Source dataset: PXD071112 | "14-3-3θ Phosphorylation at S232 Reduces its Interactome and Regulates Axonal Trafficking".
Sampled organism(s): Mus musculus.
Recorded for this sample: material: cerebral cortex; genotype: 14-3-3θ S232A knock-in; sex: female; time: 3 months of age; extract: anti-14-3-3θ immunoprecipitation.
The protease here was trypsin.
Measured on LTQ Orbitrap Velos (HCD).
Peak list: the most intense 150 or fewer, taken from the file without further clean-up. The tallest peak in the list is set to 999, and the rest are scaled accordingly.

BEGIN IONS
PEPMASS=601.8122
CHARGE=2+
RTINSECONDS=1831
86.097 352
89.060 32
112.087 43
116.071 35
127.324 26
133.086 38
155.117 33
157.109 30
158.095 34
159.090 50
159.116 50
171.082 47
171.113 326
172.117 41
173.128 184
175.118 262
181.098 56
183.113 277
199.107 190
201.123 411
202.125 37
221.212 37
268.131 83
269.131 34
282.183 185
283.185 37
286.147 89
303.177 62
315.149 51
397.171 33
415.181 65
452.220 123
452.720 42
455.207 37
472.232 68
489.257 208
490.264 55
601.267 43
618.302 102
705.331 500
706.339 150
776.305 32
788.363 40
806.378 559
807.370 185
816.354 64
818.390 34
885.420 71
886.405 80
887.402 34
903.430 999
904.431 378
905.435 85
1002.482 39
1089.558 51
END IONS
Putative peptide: LSVPTSEWQR
Reliability: 99%
Modified residues: none; Bond coverage: 8 of 9; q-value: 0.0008; Observed mass: 1201.610 Da
Peak assignments:
86.097  immonium L/I
112.087  immonium R-NH3
157.109  y1-H2O
158.095  y1-NH3
159.090  immonium W
171.113  internal PT-CO
172.117  internal PT-CO iso1
173.128  a2
175.118  y1
181.098  internal PT-H2O
183.113  b2-H2O
199.107  internal PT
201.123  b2
202.125  b2 iso1
282.183  b3-H2O
283.185  b3-H2O iso1
286.147  y2-NH3
303.177  y2
415.181  internal PTSE
452.220  y7²⁺
452.720  y7²⁺ iso1
472.232  y3-NH3
489.257  y3
490.264  y3 iso1
618.302  y4
705.331  y5
706.339  y5 iso1
788.363  y6-H2O
806.378  y6
885.420  y7-H2O
886.405  y7-NH3
887.402  y7-NH3 iso1
903.430  y7
904.431  y7 iso1
905.435  y7 iso2